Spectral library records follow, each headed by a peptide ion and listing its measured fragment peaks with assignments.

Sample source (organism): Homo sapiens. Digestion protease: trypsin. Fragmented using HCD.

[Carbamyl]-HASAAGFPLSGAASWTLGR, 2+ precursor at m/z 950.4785
153.077 : 16 "a1"
175.119 : 7 "y1"
181.072 : 25 "b1"
181.109 : 7
209.103 : 24
224.115 : 3 "a2"
232.141 : 4 "y2"
248.114 : 3
252.109 : 26 "b2"
276.110 : 3
278.125 : 3
294.120 : 3
296.135 : 9
304.104 : 8
321.131 : 7 "b3-18"
322.115 : 18
338.162 : 3
339.141 : 15 "b3"
345.225 : 3 "y3"
349.163 : 4
367.172 : 7
375.142 : 9
392.168 : 17 "b4-18"
393.151 : 16
410.178 : 14 "b4"
410.216 : 3
438.210 : 6
446.178 : 3
446.272 : 3 "y4"
464.189 : 12
467.239 : 2
481.215 : 12 "b5"
495.232 : 6
503.202 : 2
521.210 : 21
538.237 : 24 "b6"
608.330 : 3 "y12^2"
614.305 : 8
632.353 : 4 "y5"
640.281 : 6
642.298 : 7
657.315 : 6 "a7"
668.280 : 3
685.309 : 4 "b7"
719.387 : 4 "y6"
790.423 : 3 "y7"
861.462 : 3 "y8"
918.480 : 8 "y9"
919.972 : 3
928.982 : 4
1005.513 : 12 "y10"
1118.597 : 8 "y11"
1171.628 : 3
1197.638 : 4 "y12-18"
1198.633 : 5 "y12-17"
1215.648 : 100 "y12"
1345.690 : 2 "y13-17"
1362.717 : 13 "y13"
1419.740 : 34 "y14"
1490.775 : 28 "y15"
1561.814 : 15 "y16"
1630.853 : 3
1648.842 : 27 "y17"
1719.876 : 15 "y18"
Estimated confidence: confident

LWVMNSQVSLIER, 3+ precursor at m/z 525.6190
111.044 : 11
120.081 : 28
129.055 : 12
129.103 : 3
141.103 : 13
147.066 : 4
147.113 : 3
155.118 : 3
173.129 : 12 "int. SL-28"
175.120 : 18 "y1"
187.087 : 3
197.093 : 3
198.089 : 2 "int. SQ-18"
201.124 : 9 "int. SL"
202.083 : 2 "int. NS"
203.121 : 5
215.103 : 5
216.099 : 3 "int. SQ"
221.129 : 11
231.114 : 3
233.166 : 3
243.134 : 2 "int. IE"
245.000 : 2
249.124 : 5
255.020 : 6
260.198 : 2
272.175 : 18 "a2"
282.183 : 3
287.136 : 3 "y2-17"
300.172 : 36 "b2"
304.162 : 5 "y2"
309.188 : 2 "y5^2"
315.167 : 9 "int. SQV"
316.166 : 15
325.273 : 3
344.161 : 13
352.191 : 2
362.173 : 5
365.688 : 3
366.183 : 4
388.257 : 3
399.242 : 17 "b3"
417.246 : 29 "y3"
428.250 : 3 "int. QVSL"
432.361 : 2
455.969 : 12
461.178 : 3
464.957 : 12
496.993 : 4
515.800 : 3
530.340 : 21
531.334 : 3
574.357 : 31
617.364 : 100 "y5"
627.308 : 3 "b5-17"
635.313 : 3
644.323 : 10 "b5"
671.737 : 3
687.441 : 30
713.344 : 3 "b6-18"
716.431 : 51 "y6"
834.501 : 9
842.392 : 3 "b7-17"
1045.573 : 9 "y9"
Estimated confidence: confident